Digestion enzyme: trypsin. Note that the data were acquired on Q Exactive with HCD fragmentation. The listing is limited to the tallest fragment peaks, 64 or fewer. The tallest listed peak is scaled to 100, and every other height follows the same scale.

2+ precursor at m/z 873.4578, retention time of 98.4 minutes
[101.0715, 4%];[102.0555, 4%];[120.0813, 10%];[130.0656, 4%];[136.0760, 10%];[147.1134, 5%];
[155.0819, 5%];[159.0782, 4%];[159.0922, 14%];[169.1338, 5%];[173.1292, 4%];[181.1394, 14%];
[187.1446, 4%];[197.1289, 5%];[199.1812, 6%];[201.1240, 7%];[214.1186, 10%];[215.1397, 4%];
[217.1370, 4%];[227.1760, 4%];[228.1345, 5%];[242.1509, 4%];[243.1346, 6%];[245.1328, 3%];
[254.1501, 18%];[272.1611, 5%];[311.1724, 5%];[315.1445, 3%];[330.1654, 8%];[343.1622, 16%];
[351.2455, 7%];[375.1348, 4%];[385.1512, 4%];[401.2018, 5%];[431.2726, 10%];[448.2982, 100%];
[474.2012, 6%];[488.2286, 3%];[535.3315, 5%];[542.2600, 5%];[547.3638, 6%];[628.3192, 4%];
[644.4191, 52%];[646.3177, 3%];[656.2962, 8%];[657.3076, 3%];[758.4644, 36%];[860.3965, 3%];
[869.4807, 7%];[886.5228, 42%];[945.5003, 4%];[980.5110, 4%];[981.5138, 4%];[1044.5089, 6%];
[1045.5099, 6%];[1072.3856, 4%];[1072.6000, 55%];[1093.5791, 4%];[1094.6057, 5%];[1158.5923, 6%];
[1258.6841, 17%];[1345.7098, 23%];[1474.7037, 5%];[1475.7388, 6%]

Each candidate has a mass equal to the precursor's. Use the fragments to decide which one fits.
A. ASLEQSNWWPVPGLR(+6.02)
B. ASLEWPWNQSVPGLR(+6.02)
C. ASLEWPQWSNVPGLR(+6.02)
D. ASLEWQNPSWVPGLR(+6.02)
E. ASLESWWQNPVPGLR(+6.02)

Option E. How many b and y ions does each candidate match? 9 for A, 8 for B, 8 for C, 8 for D and 14 for E.

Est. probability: 99%
Assignments:
- 101.0715: imm(Q)
- 102.0555: imm(E)
- 155.0819: internal PG
- 159.0782: b2
- 159.0922: imm(W)
- 169.1338: internal PV-CO
- 173.1292: internal SL-CO
- 181.1394: y1
- 197.1289: internal PV
- 201.1240: internal SL
- 215.1397: internal LE-CO
- 243.1346: internal LE
- 254.1501: b3-H2O
- 272.1611: b3
- 311.1724: internal NPV
- 315.1445: internal WQ
- 330.1654: internal SLE
- 351.2455: y3
- 401.2018: b4
- 431.2726: y4-NH3
- 448.2982: y4
- 547.3638: y5
- 644.4191: y6
- 758.4644: y7
- 860.3965: b7
- 886.5228: y8
- 1072.6000: y9
- 1258.6841: y10
- 1345.7098: y11